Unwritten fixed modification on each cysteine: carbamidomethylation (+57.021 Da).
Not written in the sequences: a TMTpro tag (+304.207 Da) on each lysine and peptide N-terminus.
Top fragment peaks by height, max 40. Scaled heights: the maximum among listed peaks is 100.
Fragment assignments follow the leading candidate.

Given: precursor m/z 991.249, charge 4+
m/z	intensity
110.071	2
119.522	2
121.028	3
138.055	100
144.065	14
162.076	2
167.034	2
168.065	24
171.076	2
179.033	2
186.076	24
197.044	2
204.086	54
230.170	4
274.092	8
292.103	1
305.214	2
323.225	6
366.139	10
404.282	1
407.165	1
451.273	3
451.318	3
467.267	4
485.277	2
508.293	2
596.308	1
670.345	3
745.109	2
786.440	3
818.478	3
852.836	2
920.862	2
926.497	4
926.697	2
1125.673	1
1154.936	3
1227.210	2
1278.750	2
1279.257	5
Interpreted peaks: nothing assigned
Best candidate: no confident match

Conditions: Species of origin: Homo sapiens. Guanidine HCl extracts of valve leaflets; reduction, alkylation, trypsin/LysC digestion, C18 cleanup, TMTpro 16plex labelling, HILIC-Z glycopeptide enrichment into 16 fractions; nanoLC C18 on Orbitrap Ascend with HCD-alt-EThcD. Conditions of this sample: material: aortic valve leaflet; extract: guanidine HCl extract, glycopeptide enriched (HILIC-Z); multiplexed groups: control valve, noncalcified and calcified regions of diseased valve, pooled reference. The protease here was trypsin. Acquisition details: instrument Orbitrap Ascend, fragmentation HCD.